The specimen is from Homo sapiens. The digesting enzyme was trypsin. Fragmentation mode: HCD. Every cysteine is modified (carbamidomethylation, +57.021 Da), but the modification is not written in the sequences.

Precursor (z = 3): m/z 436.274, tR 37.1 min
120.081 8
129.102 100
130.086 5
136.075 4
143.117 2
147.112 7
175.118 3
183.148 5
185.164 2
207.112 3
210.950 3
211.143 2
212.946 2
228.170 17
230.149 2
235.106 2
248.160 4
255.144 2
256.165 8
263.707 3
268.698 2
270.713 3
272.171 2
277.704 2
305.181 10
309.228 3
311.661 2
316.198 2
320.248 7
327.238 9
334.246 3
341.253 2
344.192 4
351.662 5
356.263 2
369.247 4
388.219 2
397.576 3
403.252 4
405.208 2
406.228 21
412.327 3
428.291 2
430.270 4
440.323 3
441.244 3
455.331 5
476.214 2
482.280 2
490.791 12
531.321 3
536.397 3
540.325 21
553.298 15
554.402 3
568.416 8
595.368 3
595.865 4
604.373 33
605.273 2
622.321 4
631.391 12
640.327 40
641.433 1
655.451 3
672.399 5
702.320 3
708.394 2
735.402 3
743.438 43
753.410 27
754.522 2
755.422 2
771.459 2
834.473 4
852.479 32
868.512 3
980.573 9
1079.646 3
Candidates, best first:
  VKVKVLSFTGTK (99%)
Calculated monoisotopic mass: 1305.8020 Da; Intensity explained: 74%; Cleavages seen: 11 of 11
Fragment assignments:
120.08  imm F
129.10  y1-H2O
130.09  y1-NH3
147.11  y1
207.11  int. SF-CO
211.14  b2-NH3
228.17  b2
230.15  y2-H2O
235.11  int. SF
248.16  y2
268.70  b5-H2O^2
277.70  b5^2
305.18  y3
309.23  b3-H2O
311.66  y6-H2O^2
327.24  b3
334.25  b6^2
341.25  int. KVL
356.26  int. KVK
369.25  b7-NH3^2
388.22  y4-H2O
403.25  y11^3
406.23  y4
430.27  precursor-H2O^3
440.32  int. VKVL
455.33  b4
482.28  y9-NH3^2
490.79  y9^2
531.32  y10-H2O^2
540.33  y10^2
553.30  y5
554.40  b5
595.37  y11-H2O^2
595.87  y11-NH3^2
604.37  y11^2
622.32  y6-H2O
640.33  y6
735.40  y7-H2O
753.41  y7
754.52  b7
834.47  y8-H2O
852.48  y8
980.57  y9
1079.65  y10